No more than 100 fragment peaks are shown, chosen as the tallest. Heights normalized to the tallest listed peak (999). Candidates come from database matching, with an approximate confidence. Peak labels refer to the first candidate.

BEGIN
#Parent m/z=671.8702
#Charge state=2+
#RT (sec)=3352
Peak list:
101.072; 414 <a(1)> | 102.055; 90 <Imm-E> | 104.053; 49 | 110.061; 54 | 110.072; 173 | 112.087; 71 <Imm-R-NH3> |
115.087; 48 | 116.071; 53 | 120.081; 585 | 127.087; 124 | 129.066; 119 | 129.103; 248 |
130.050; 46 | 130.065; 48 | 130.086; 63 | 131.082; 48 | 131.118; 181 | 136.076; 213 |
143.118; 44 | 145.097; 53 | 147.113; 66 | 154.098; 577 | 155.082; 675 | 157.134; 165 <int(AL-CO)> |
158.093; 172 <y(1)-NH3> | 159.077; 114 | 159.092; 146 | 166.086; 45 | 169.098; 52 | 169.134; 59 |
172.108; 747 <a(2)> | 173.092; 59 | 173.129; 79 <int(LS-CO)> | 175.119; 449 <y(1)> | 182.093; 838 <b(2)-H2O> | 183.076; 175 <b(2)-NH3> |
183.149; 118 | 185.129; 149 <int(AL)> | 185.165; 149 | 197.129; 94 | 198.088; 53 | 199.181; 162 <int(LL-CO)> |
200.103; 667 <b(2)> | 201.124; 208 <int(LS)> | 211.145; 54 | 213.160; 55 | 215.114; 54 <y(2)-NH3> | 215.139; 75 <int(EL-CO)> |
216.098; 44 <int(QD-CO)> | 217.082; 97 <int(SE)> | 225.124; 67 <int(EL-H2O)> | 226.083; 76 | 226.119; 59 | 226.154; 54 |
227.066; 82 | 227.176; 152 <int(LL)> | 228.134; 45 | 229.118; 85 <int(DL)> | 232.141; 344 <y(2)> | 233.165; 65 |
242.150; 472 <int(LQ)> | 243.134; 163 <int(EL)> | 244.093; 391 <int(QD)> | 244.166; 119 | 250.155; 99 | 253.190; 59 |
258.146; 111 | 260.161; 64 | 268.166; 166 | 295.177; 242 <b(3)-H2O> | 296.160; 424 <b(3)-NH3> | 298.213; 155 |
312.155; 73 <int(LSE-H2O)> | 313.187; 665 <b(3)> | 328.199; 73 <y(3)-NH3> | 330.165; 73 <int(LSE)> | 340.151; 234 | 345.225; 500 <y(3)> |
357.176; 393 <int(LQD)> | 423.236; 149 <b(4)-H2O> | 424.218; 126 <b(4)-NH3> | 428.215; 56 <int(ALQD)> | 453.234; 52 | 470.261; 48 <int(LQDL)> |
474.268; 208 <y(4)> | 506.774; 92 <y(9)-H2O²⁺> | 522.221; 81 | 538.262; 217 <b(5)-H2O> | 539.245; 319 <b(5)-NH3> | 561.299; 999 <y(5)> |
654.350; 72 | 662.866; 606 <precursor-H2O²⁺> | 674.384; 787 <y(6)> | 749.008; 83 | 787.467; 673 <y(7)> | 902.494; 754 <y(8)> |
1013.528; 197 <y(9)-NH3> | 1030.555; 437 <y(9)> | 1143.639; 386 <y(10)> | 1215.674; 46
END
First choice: QALQDLLSELGR, probability 0.99
Formula: C57H99N17O20 | Calculated monoisotopic mass: 1341.7252 Da | Bond coverage: 10 of 11 | Measured neutral mass: 1341.726 Da

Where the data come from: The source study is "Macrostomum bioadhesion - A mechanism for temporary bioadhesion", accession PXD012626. The sample under study is from Macrostomum lignano. The sample: strain: DV1. Digest: trypsin. Measured on Q Exactive (HCD).